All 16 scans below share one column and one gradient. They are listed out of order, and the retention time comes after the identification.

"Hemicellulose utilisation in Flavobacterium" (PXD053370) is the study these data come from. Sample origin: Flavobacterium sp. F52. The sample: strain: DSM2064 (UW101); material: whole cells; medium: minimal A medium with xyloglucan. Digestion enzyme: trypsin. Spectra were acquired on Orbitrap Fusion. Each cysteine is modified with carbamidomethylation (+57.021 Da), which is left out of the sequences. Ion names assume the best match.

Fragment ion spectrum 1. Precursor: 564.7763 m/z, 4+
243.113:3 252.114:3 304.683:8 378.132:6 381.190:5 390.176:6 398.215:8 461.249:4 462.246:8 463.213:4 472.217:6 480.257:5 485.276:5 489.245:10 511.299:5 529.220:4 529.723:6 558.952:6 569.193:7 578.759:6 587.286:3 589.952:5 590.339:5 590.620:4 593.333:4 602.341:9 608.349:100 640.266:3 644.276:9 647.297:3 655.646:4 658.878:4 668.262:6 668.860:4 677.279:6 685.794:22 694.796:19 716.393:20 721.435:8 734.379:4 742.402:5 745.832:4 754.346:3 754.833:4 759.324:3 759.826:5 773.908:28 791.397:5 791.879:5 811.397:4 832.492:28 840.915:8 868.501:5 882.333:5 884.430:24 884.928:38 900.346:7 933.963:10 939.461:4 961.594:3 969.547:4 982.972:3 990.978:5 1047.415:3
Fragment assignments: 398.215 -> y3 | 511.299 -> y4 | 608.349 -> y5 | 304.683 -> y5++ | 721.435 -> y6 | 868.501 -> y7 | 969.547 -> y8 | 485.276 -> y8++ | 668.860 -> y11++ | 840.915 -> y14++ | 884.430 -> y15++ | 589.952 -> y15+++ | 933.963 -> y16++ | 990.978 -> y17++ | 390.176 -> b4 | 489.245 -> b5 | 529.220 -> b10++ | 578.759 -> b11++ | 644.276 -> b12++ | 694.796 -> b13++ | 381.190 -> y3-NH3 | 472.217 -> b5-NH3 | 685.794 -> b13-H2O++ | 759.324 -> b14-H2O++ | 759.826 -> b14-NH3++ | 461.249 -> a5 | 462.246 -> int PLHN | 884.928 -> y15++ isotope
Potential peptides:
#1 FGANVSDNDHVMTFLPLHNK [99%]
RT (min): 34.8

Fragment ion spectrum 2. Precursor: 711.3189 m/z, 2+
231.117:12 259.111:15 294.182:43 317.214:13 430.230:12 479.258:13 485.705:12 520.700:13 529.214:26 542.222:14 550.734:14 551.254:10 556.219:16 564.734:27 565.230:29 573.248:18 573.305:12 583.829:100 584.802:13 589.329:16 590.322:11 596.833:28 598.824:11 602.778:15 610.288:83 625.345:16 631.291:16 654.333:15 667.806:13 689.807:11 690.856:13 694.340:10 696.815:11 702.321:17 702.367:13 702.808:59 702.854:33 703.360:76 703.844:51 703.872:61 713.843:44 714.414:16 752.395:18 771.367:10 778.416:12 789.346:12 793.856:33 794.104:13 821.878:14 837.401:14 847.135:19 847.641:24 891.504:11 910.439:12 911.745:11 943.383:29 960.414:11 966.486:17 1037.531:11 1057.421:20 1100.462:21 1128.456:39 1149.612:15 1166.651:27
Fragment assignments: 294.182 -> y2 | 479.258 -> y4 | 771.367 -> y6 | 610.288 -> y9++ | 667.806 -> y10++ | 943.383 -> b7 | 1057.421 -> b8 | 529.214 -> b8++ | 1128.456 -> b9 | 564.734 -> b9++ | 910.439 -> y7-NH3 | 520.700 -> b8-NH3++ | 556.219 -> b9-NH3++ | 1100.462 -> a9 | 702.321 -> prec-H2O++ | 702.808 -> prec-NH3++ | 565.230 -> b9++ isotope
Potential peptides:
#1 SDYERYENAFK [99%]
RT (min): 23.7

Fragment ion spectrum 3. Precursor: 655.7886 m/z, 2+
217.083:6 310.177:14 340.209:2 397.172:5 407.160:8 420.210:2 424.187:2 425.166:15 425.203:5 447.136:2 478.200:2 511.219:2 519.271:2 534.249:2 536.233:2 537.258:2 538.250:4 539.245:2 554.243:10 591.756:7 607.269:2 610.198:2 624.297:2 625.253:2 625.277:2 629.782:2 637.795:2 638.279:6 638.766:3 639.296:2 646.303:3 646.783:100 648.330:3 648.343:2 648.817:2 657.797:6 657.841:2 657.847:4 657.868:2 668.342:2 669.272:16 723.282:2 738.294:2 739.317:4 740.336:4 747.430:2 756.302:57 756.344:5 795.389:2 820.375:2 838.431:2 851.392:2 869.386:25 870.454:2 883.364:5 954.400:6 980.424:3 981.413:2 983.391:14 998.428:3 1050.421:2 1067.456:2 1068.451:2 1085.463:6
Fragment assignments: 310.177 -> y2 | 425.203 -> y3 | 554.243 -> y4 | 669.272 -> y5 | 756.302 -> y6 | 869.386 -> y7 | 998.428 -> y8 | 1085.463 -> y9 | 591.756 -> y10++ | 536.233 -> y4-H2O | 738.294 -> y6-H2O | 980.424 -> y8-H2O | 981.413 -> y8-NH3 | 1067.456 -> y9-H2O | 424.187 -> b4-H2O | 425.166 -> b4-NH3 | 537.258 -> b5-H2O | 538.250 -> b5-NH3 | 624.297 -> b6-H2O | 625.277 -> b6-NH3 | 739.317 -> b7-H2O | 983.391 -> b9-H2O | 646.783 -> prec-H2O++ | 217.083 -> int SE | 447.136 -> int SDED | 1068.451 -> y9-H2O isotope
Potential peptides:
#1 QPSELSDEDYK [99%]
RT (min): 16.4

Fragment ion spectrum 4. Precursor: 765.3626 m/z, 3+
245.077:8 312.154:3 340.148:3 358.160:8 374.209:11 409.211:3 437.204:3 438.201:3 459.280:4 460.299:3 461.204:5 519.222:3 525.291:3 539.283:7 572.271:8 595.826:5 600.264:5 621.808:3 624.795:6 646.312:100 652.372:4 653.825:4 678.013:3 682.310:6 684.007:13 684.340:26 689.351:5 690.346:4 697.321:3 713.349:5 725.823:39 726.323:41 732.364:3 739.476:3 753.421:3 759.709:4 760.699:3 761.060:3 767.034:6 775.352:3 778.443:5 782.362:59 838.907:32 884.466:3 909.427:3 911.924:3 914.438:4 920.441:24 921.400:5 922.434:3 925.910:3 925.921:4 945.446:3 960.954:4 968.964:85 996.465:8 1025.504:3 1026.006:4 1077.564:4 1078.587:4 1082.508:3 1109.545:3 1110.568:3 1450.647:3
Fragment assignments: 697.321 -> y5 | 921.400 -> y7 | 461.204 -> y7++ | 624.795 -> y10++ | 682.310 -> y11++ | 1450.647 -> y12 | 725.823 -> y12++ | 782.362 -> y13++ | 838.907 -> y14++ | 920.441 -> y15++ | 968.964 -> y16++ | 646.312 -> y16+++ | 1025.504 -> y17++ | 684.007 -> y17+++ | 245.077 -> b2 | 358.160 -> b3 | 911.924 -> y15-NH3++ | 340.148 -> b3-H2O | 437.204 -> b4-H2O | 600.264 -> b5-H2O | 713.349 -> b6-H2O | 922.434 -> b16-H2O++ | 374.209 -> int LPY | 689.351 -> int PYIISD | 684.340 -> y17+++ isotope | 726.323 -> y12++ isotope | 1026.006 -> y17++ isotope
Potential peptides:
#1 EDLPYIISDVLDSHTYEER [99%]
RT (min): 43.3

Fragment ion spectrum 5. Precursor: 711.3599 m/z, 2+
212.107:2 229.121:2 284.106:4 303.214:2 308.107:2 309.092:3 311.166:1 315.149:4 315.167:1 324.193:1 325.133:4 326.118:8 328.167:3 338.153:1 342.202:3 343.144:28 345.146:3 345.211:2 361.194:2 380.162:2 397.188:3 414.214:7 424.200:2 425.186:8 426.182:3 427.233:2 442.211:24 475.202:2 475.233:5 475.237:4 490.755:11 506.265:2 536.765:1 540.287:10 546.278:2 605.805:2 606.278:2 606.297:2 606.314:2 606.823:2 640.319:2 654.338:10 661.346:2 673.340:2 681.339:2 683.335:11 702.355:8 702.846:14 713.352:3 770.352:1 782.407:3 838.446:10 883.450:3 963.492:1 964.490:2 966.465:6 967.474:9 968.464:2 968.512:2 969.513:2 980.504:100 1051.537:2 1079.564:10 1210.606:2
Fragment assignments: 361.194 -> y2 | 475.237 -> y3 | 546.278 -> y4 | 683.335 -> y5 | 782.407 -> y6 | 883.450 -> y7 | 980.504 -> y8 | 490.755 -> y8++ | 1079.564 -> y9 | 540.287 -> y9++ | 1210.606 -> y10 | 605.805 -> y10++ | 654.338 -> y11++ | 212.107 -> b2 | 343.144 -> b3 | 442.211 -> b4 | 640.319 -> b6 | 963.492 -> y8-NH3 | 325.133 -> b3-H2O | 326.118 -> b3-NH3 | 424.200 -> b4-H2O | 425.186 -> b4-NH3 | 315.149 -> a3 | 414.214 -> a4 | 702.355 -> prec-H2O++ | 702.846 -> prec-NH3++ | 328.167 -> int PMV | 964.490 -> y8-NH3 isotope
Potential peptides:
#1 NPMVPTVHANWR [99%]
RT (min): 26.2

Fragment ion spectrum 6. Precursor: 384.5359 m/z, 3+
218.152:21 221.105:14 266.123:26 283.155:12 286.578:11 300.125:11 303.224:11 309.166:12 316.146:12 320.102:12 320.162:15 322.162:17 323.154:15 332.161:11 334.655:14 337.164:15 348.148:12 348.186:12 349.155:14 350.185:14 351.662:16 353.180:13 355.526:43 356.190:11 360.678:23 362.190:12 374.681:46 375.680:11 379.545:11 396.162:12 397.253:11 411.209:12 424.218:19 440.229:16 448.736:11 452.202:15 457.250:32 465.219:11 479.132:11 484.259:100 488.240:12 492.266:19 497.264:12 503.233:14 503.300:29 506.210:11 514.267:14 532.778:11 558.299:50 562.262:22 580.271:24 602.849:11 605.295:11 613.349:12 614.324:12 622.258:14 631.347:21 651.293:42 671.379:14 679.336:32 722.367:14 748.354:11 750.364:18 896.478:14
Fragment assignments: 218.152 -> y2 | 503.300 -> y4 | 631.347 -> y5 | 896.478 -> y8 | 448.736 -> y8++ | 484.259 -> y9++ | 532.778 -> y10++ | 355.526 -> y10+++ | 614.324 -> y5-NH3 | 440.229 -> y8-NH3++ | 503.233 -> b6-H2O | 316.146 -> b7-H2O++ | 266.123 -> int GAH | 337.164 -> int AHQ | 452.202 -> int HQW
Potential peptides:
#1 SPAGAHQWVAK [99%]
RT (min): 13.9

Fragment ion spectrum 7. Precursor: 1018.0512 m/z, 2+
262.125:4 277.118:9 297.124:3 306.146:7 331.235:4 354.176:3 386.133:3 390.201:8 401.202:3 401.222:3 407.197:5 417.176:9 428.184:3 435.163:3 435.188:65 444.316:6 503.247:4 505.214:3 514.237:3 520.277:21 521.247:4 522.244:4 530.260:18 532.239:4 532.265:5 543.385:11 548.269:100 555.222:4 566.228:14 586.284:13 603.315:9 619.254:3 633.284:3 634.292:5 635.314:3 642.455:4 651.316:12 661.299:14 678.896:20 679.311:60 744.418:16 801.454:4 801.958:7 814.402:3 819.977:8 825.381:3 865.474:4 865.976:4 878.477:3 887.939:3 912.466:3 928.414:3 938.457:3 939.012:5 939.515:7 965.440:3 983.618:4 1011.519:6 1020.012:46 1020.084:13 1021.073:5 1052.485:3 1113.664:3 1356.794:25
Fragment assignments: 331.235 -> y3 | 444.316 -> y4 | 543.385 -> y5 | 642.455 -> y6 | 983.618 -> y9 | 1356.794 -> y12 | 678.896 -> y12++ | 744.418 -> y13++ | 865.474 -> y15++ | 939.012 -> y16++ | 306.146 -> b3 | 435.188 -> b4 | 548.269 -> b5 | 679.311 -> b6 | 1052.485 -> b9 | 417.176 -> b4-H2O | 530.260 -> b5-H2O | 661.299 -> b6-H2O | 520.277 -> a5 | 651.316 -> a6 | 277.118 -> int FE | 390.201 -> int FEI | 505.214 -> int MPFE | 865.976 -> y15++ isotope | 939.515 -> y16++ isotope
Potential peptides:
#1 SAFEIMPFENNLVVLALK [99%]
RT (min): 46.2

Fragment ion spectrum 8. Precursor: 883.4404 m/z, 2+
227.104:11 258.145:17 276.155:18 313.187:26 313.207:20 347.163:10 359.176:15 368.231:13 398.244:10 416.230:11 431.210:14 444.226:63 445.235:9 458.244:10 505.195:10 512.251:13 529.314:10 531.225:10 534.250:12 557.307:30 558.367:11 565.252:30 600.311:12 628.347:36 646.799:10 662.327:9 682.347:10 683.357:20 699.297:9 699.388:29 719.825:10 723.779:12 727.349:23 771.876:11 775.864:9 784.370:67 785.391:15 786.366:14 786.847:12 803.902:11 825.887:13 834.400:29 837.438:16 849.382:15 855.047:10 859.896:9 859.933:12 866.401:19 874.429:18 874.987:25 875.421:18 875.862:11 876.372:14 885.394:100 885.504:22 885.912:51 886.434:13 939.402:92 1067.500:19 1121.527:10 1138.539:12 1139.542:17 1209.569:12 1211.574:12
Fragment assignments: 276.155 -> y2 | 565.252 -> y5 | 939.402 -> y8 | 1067.500 -> y9 | 534.250 -> y9++ | 1138.539 -> y10 | 1209.569 -> y11 | 727.349 -> y13++ | 784.370 -> y14++ | 313.187 -> b3 | 444.226 -> b4 | 557.307 -> b5 | 628.347 -> b6 | 699.388 -> b7 | 258.145 -> y2-H2O | 775.864 -> y14-NH3++ | 682.347 -> b7-NH3 | 416.230 -> a4 | 529.314 -> a5 | 874.429 -> prec-H2O++ | 359.176 -> int NMI | 368.231 -> int AAKP | 458.244 -> int VNMI | 1139.542 -> y10 isotope
Potential peptides:
#1 VVNMIAAKPNYSSDEK [99%]
RT (min): 20.3

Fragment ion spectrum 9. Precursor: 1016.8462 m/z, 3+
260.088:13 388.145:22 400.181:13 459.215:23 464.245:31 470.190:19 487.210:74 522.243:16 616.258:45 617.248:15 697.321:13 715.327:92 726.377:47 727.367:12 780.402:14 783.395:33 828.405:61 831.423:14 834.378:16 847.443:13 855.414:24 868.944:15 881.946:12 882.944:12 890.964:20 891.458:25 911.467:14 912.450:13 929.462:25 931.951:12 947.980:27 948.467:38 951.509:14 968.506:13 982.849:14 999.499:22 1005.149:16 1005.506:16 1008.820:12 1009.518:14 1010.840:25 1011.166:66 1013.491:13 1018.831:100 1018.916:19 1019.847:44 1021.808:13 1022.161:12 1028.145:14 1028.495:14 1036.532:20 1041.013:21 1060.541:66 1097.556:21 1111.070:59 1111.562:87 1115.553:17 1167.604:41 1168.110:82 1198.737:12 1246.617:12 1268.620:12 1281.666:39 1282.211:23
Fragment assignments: 464.245 -> y4 | 726.377 -> y6 | 855.414 -> y7 | 968.506 -> y8 | 1268.620 -> y10 | 783.395 -> y13++ | 847.443 -> y14++ | 911.467 -> y15++ | 1060.541 -> y18++ | 1111.070 -> y19++ | 1167.604 -> y20++ | 1281.666 -> y22++ | 260.088 -> b3 | 388.145 -> b4 | 487.210 -> b5 | 616.258 -> b6 | 715.327 -> b7 | 828.405 -> b8 | 929.462 -> b9 | 890.964 -> b17++ | 947.980 -> b18++ | 1041.013 -> b19++ | 1097.556 -> b20++ | 470.190 -> b5-NH3 | 697.321 -> b7-H2O | 881.946 -> b17-H2O++ | 459.215 -> a5 | 1010.840 -> prec-H2O+++ | 1011.166 -> prec-NH3+++ | 400.181 -> int GDQV | 891.458 -> b17++ isotope | 1111.562 -> y19++ isotope | 1168.110 -> y20++ isotope
Potential peptides:
#1 SGDQVEVITSPNQKPTVNWLEYVTTSR [99%]
RT (min): 41.2

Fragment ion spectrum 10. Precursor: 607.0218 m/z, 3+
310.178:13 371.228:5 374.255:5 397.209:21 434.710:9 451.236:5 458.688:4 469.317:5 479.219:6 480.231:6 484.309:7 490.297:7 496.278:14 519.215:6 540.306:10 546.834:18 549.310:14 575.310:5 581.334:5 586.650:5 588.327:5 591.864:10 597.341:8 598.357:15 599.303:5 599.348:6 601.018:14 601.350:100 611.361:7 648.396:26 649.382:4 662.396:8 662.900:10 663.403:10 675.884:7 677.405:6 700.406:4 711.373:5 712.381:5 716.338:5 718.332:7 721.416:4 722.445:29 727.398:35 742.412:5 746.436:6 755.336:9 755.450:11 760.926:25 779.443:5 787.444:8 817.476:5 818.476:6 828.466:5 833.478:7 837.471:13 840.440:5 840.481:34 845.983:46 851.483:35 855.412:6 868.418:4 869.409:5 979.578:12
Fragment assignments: 310.178 -> y2 | 397.209 -> y3 | 496.278 -> y4 | 722.445 -> y6 | 851.483 -> y7 | 979.578 -> y8 | 490.297 -> y8++ | 546.834 -> y9++ | 611.361 -> y10++ | 675.884 -> y11++ | 760.926 -> y13++ | 817.476 -> y14++ | 845.983 -> y15++ | 469.317 -> b5 | 598.357 -> b6 | 727.398 -> b7 | 840.481 -> b8 | 549.310 -> b10++ | 662.396 -> b12++ | 755.450 -> b14++ | 833.478 -> y7-H2O | 837.471 -> y15-NH3++ | 581.334 -> b6-NH3 | 540.306 -> b10-H2O++ | 597.341 -> b11-NH3++ | 746.436 -> b14-H2O++ | 828.466 -> b15-NH3++ | 601.018 -> prec-H2O+++ | 601.350 -> prec-NH3+++ | 371.228 -> int ELK | 662.900 -> b12++ isotope | 663.403 -> b12++ 2nd isotope
Potential peptides:
#1 KGLGIEELKELIVSYK [99%]
RT (min): 41.3

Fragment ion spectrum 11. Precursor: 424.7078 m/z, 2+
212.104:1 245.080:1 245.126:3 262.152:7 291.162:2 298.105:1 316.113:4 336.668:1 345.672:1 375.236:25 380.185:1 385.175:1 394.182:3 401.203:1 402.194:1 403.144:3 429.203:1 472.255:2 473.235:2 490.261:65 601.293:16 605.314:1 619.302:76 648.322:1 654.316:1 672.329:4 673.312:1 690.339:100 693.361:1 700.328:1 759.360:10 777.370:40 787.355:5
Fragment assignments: 262.152 -> y2 | 375.236 -> y3 | 490.261 -> y4 | 619.302 -> y5 | 690.339 -> y6 | 345.672 -> y6++ | 777.370 -> y7 | 245.126 -> y2-NH3 | 472.255 -> y4-H2O | 473.235 -> y4-NH3 | 601.293 -> y5-H2O | 672.329 -> y6-H2O | 673.312 -> y6-NH3 | 336.668 -> y6-H2O++ | 759.360 -> y7-H2O | 380.185 -> y7-H2O++ | 212.104 -> b3-H2O | 298.105 -> int AED-H2O | 316.113 -> int AED | 403.144 -> int SAED
Potential peptides:
#1 ASAEDISR [99%]
RT (min): 11.5

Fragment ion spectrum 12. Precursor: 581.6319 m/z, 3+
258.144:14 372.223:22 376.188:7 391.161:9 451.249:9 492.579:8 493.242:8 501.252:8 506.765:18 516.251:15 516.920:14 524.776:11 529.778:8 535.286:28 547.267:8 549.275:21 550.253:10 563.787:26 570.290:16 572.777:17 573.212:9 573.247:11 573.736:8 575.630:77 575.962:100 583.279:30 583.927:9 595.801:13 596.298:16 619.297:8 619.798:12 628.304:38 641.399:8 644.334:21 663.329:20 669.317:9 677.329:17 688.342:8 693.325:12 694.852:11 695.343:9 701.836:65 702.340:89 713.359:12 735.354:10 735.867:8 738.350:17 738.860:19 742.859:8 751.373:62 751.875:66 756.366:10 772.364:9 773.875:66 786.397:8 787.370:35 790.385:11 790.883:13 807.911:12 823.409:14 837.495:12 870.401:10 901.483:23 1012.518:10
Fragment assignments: 372.223 -> y3 | 535.286 -> y4 | 787.370 -> y6 | 1012.518 -> y8 | 506.765 -> y8++ | 563.787 -> y9++ | 628.304 -> y10++ | 701.836 -> y11++ | 751.373 -> y12++ | 501.252 -> y12+++ | 807.911 -> y13++ | 258.144 -> y2-NH3 | 619.297 -> y10-H2O++ | 693.325 -> y11-NH3++ | 742.859 -> y12-NH3++ | 713.359 -> b6-H2O | 595.801 -> b10-H2O++ | 677.329 -> b11-H2O++ | 790.385 -> b13-NH3++ | 575.630 -> prec-H2O+++ | 575.962 -> prec-NH3+++ | 376.188 -> int VFE | 391.161 -> int FEN | 738.350 -> int PKHDYP | 596.298 -> b10-H2O++ isotope | 619.798 -> y10-H2O++ isotope | 702.340 -> y11++ isotope | 751.875 -> y12++ isotope | 790.883 -> b13-NH3++ isotope
Potential peptides:
#1 QLVFENPKHDYPQK [99%]
RT (min): 19.4

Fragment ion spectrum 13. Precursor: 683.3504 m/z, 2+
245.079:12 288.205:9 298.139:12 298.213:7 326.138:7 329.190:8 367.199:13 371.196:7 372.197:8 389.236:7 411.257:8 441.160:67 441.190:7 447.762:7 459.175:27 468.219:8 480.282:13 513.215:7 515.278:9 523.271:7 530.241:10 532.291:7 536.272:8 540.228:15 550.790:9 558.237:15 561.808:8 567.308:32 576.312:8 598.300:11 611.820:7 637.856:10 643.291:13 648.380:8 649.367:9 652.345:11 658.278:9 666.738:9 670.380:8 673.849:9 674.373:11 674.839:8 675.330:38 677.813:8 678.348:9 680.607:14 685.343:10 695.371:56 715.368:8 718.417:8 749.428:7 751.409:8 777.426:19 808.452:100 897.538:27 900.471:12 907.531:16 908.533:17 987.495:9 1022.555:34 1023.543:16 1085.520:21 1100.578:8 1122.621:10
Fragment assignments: 367.199 -> y3 | 480.282 -> y4 | 567.308 -> y5 | 695.371 -> y6 | 808.452 -> y7 | 907.531 -> y8 | 1022.555 -> y9 | 245.079 -> b2 | 459.175 -> b4 | 558.237 -> b5 | 678.348 -> y6-NH3 | 326.138 -> b3-H2O | 441.160 -> b4-H2O | 540.228 -> b5-H2O | 674.839 -> prec-NH3++ | 908.533 -> y8 isotope
Potential peptides:
#1 EDVDVLQSLYGK [99%]
RT (min): 38.0

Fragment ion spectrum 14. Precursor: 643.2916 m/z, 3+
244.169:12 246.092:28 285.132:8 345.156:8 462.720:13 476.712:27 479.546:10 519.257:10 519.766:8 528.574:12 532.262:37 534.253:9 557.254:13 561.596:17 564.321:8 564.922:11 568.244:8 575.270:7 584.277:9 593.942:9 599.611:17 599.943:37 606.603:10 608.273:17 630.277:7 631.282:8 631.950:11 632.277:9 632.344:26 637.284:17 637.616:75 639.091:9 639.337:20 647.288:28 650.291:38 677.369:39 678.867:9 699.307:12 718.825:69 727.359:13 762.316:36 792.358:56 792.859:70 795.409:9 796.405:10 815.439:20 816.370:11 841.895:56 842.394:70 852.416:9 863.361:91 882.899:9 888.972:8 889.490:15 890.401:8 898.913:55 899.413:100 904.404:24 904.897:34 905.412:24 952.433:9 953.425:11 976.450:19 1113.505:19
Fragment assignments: 532.262 -> y4 | 647.288 -> y5 | 762.316 -> y6 | 863.361 -> y7 | 976.450 -> y8 | 1113.505 -> y9 | 557.254 -> y9++ | 650.291 -> y10++ | 718.825 -> y11++ | 792.358 -> y12++ | 528.574 -> y12+++ | 841.895 -> y13++ | 561.596 -> y13+++ | 898.913 -> y14++ | 599.611 -> y14+++ | 246.092 -> b2 | 345.156 -> b3 | 952.433 -> b7 | 476.712 -> b7++ | 890.401 -> y14-NH3++ | 575.270 -> b9-NH3++ | 637.284 -> prec-H2O+++ | 637.616 -> prec-NH3+++ | 285.132 -> int FH | 608.273 -> int FHWH | 792.859 -> y12++ isotope | 842.394 -> y13++ isotope | 899.413 -> y14++ isotope
Potential peptides:
#1 MNVFHWHLTDDNGWR [99%]
RT (min): 36.9

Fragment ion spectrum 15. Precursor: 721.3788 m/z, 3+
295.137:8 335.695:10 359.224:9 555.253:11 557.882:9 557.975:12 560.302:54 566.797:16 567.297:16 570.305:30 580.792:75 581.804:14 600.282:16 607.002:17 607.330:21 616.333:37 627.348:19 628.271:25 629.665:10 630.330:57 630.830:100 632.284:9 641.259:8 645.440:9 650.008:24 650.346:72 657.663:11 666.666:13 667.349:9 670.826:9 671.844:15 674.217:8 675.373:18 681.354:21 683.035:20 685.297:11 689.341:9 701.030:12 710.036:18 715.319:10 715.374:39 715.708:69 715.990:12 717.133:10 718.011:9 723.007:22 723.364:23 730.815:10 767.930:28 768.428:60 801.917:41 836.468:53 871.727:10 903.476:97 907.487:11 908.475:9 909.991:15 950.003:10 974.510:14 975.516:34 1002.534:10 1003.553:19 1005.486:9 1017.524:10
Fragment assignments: 560.302 -> y5 | 689.341 -> y6 | 903.476 -> y8 | 1002.534 -> y9 | 570.305 -> y10++ | 675.373 -> y12++ | 767.930 -> y14++ | 836.468 -> y15++ | 909.991 -> y16++ | 607.002 -> y16+++ | 974.510 -> y17++ | 650.008 -> y17+++ | 683.035 -> y18+++ | 628.271 -> b5 | 685.297 -> b6 | 580.792 -> b10++ | 630.330 -> b11++ | 801.917 -> b14++ | 671.844 -> b12-H2O++ | 715.374 -> prec-H2O+++ | 715.708 -> prec-NH3+++
Potential peptides:
#1 DVEFHGKPLHVTIEPNTTK [99%]
RT (min): 25.1

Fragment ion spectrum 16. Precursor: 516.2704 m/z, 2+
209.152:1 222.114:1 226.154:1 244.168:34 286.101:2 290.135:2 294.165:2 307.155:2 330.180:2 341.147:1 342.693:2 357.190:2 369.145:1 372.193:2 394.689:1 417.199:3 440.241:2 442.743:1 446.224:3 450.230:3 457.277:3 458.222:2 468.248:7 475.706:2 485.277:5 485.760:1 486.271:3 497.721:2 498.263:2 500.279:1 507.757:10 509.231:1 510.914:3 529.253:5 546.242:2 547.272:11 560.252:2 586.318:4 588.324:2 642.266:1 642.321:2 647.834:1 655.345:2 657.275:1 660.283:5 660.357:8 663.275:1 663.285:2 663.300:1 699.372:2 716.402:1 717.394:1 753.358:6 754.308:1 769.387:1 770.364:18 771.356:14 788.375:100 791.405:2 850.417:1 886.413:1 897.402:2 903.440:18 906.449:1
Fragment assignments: 244.168 -> y2 | 446.224 -> y4 | 547.272 -> y5 | 660.357 -> y6 | 903.440 -> y8 | 372.193 -> b3 | 485.277 -> b4 | 586.318 -> b5 | 788.375 -> b7 | 394.689 -> b7++ | 226.154 -> y2-H2O | 529.253 -> y5-H2O | 886.413 -> y8-NH3 | 468.248 -> b4-NH3 | 655.345 -> b6-H2O | 770.364 -> b7-H2O | 771.356 -> b7-NH3 | 457.277 -> a4 | 507.757 -> prec-NH3++ | 417.199 -> int LTSD | 458.222 -> int NELT
Potential peptides:
#1 KNELTSDPK [99%]
RT (min): 10.3